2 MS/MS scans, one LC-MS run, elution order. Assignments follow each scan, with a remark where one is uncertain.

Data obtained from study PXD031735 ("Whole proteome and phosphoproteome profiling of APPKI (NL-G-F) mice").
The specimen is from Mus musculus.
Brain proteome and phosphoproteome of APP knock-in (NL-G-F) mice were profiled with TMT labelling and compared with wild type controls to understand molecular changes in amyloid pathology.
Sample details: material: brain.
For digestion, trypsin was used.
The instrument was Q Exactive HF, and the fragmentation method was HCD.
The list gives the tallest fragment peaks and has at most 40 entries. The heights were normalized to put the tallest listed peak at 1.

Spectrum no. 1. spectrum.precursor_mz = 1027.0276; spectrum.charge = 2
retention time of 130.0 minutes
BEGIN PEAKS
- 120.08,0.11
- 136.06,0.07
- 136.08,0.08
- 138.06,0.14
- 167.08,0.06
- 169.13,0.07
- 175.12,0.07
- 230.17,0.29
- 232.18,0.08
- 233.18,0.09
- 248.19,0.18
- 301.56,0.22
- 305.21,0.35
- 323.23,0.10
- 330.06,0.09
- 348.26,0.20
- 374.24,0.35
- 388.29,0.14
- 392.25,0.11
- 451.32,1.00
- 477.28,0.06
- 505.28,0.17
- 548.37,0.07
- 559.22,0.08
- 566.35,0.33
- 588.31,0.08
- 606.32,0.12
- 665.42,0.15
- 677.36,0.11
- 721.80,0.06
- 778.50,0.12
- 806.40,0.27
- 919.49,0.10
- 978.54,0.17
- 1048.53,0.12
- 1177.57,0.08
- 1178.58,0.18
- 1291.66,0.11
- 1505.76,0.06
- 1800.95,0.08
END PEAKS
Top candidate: (tmtpro)-SMT(ph)AELEELVDK(tmtpro) (prob. 55%); (tmtpro)-S(ph)MTAELEELVDK(tmtpro) (prob. 45%)
Localization is not certain.
Matched peaks (best match):
BEGIN PEAKS
- 120.08,0.11 <n/a>
- 136.06,0.07 <n/a>
- 136.08,0.08 <n/a>
- 138.06,0.14 <n/a>
- 167.08,0.06 <n/a>
- 169.13,0.07 <n/a>
- 175.12,0.07 <n/a>
- 230.17,0.29 <n/a>
- 232.18,0.08 <n/a>
- 233.18,0.09 <n/a>
- 248.19,0.18 <n/a>
- 301.56,0.22 <n/a>
- 305.21,0.35 <tag ion>
- 323.23,0.10 <n/a>
- 330.06,0.09 <n/a>
- 348.26,0.20 <n/a>
- 374.24,0.35 <n/a>
- 388.29,0.14 <n/a>
- 392.25,0.11 <b1>
- 451.32,1.00 <y1>
- 477.28,0.06 <n/a>
- 505.28,0.17 <b2-H2O>
- 548.37,0.07 <n/a>
- 559.22,0.08 <n/a>
- 566.35,0.33 <y2>
- 588.31,0.08 <n/a>
- 606.32,0.12 <b3-H3PO4>
- 665.42,0.15 <y3>
- 677.36,0.11 <b4-H3PO4>
- 721.80,0.06 <n/a>
- 778.50,0.12 <y4>
- 806.40,0.27 <b5-H3PO4>
- 919.49,0.10 <b6-H3PO4>
- 978.54,0.17 <n/a>
- 1048.53,0.12 <b7-H3PO4>
- 1177.57,0.08 <b8-H3PO4>
- 1178.58,0.18 <n/a>
- 1291.66,0.11 <n/a>
- 1505.76,0.06 <n/a>
- 1800.95,0.08 <n/a>
END PEAKS

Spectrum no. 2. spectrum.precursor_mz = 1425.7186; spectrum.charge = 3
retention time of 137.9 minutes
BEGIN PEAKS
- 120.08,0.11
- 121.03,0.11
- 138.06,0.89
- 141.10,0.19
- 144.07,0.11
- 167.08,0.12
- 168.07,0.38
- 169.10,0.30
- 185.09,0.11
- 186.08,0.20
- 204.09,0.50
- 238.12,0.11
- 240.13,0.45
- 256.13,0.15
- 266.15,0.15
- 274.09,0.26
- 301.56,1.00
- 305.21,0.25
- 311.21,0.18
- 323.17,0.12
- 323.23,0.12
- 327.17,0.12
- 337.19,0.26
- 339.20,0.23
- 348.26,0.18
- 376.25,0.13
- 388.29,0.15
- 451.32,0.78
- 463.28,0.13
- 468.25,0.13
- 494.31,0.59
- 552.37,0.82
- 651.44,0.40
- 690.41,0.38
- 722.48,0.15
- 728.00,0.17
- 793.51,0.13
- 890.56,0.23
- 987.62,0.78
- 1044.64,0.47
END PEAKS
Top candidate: unassigned